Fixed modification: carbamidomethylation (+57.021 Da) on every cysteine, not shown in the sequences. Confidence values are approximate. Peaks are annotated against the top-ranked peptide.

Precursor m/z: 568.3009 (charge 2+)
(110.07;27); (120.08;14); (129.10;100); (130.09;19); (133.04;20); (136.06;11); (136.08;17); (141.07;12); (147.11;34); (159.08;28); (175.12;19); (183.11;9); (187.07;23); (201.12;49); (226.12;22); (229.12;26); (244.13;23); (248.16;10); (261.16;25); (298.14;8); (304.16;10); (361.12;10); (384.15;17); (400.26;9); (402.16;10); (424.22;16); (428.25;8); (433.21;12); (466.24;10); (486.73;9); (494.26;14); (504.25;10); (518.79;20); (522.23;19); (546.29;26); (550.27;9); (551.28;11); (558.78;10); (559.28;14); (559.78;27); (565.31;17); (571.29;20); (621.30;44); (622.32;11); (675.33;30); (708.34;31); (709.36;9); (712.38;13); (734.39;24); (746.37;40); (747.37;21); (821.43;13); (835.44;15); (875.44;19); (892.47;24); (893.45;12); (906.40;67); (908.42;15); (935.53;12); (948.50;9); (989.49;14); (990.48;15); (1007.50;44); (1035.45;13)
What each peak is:
147.11 → y1 +K
261.16 → y2 +N
424.22 → y3 +Y
571.29 → y4 +F
708.34 → y5 +H
821.43 → y6 +I
892.47 → y7 +A
1007.50 → y8 +D
504.25 → y8++
244.13 → b2 +KD
428.25 → b4 +AI
565.31 → b5 +H
712.38 → b6 +F
875.44 → b7 +Y
989.49 → b8 +N
129.10 → y1-H2O
130.09 → y1-NH3
990.48 → y8-NH3
226.12 → b2-H2O
298.14 → b3-NH3
486.73 → b8-NH3++
400.26 → a4
559.78 → parent-NH3++
110.07 → imm. H
120.08 → imm. F
136.08 → imm. Y
Top candidate: KDAIHFYNK
Probability correct: 99%
Modified residues: none
Elemental formula: C53H78N14O14
Calculated monoisotopic mass: 1134.5822 Da
Precursor error: +4.4 ppm
Share of listed intensity explained: 45%
Bonds covered: 8 of 8
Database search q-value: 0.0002
From protein: Stress-induced-phosphoprotein 1 (Stip1, Q60864)
Location: 317-325
Organism: Mus musculus
Observed mass: 1134.587 Da
Residues whose order the peaks leave open: none

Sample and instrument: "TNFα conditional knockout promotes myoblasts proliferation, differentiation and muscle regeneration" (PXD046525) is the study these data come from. The origin of the sample is Mus musculus. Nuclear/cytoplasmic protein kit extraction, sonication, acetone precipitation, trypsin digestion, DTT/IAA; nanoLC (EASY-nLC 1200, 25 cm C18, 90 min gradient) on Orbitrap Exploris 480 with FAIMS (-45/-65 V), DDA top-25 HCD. Sample details: material: primary myoblasts; genotype: floxed control (Tnf flox); time: 2 days differentiation; extract: cytoplasmic protein fraction. Cleaved with trypsin. The instrument was Orbitrap Exploris 480, and the fragmentation method was HCD.